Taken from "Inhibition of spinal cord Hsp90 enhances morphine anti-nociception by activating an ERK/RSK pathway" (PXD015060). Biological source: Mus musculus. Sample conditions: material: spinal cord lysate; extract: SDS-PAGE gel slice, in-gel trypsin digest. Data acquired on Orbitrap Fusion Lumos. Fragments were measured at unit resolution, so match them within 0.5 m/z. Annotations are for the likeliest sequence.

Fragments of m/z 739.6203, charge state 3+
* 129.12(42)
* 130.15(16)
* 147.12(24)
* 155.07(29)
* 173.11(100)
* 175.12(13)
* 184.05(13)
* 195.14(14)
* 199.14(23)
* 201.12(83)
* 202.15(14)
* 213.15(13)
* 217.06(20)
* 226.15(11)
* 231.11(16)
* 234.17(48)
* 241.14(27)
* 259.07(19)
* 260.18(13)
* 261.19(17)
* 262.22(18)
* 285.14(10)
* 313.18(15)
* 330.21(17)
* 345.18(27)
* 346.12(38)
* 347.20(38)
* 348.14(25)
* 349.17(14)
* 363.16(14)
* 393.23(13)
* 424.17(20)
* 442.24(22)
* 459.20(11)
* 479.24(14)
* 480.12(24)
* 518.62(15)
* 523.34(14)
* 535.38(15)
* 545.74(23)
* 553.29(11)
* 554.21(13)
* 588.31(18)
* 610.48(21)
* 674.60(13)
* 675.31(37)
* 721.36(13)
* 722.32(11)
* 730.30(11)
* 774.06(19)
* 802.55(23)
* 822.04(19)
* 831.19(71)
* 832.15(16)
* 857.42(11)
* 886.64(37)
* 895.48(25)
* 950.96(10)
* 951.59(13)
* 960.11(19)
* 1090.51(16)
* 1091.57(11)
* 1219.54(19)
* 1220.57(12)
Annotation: 129.12 -> y1-H2O | 147.12 -> y1 | 173.11 -> a2 | 201.12 -> b2 | 234.17 -> y2 | 330.21 -> b3 | 345.18 -> y3-H2O | 346.12 -> y3-NH3 | 363.16 -> y3 | 459.20 -> b4 | 545.74 -> y10++ | 588.31 -> y5 | 610.48 -> y11++ | 675.31 -> y6 | 774.06 -> y14-H3PO4++ | 802.55 -> y15-H3PO4++ | 831.19 -> y16-H3PO4++ | 895.48 -> y17-H3PO4++ | 960.11 -> y18-H3PO4++ | 1090.51 -> y10 | 1091.57 -> y10 M+1 | 1219.54 -> y11 | 1220.57 -> y11 M+1
Best hit: AEEEGGS[+79.9663]EEEGSDRSPQESK
Match confidence: high
Chemical formula: C82H130N25O45P | Calculated monoisotopic mass: 2215.8390 Da | Matched intensity: 51% | Species: Mus musculus | Observed mass: 2215.839 Da | Stretches of unproven order: A1-E2, G5-E9, G11-R14, P16-Q17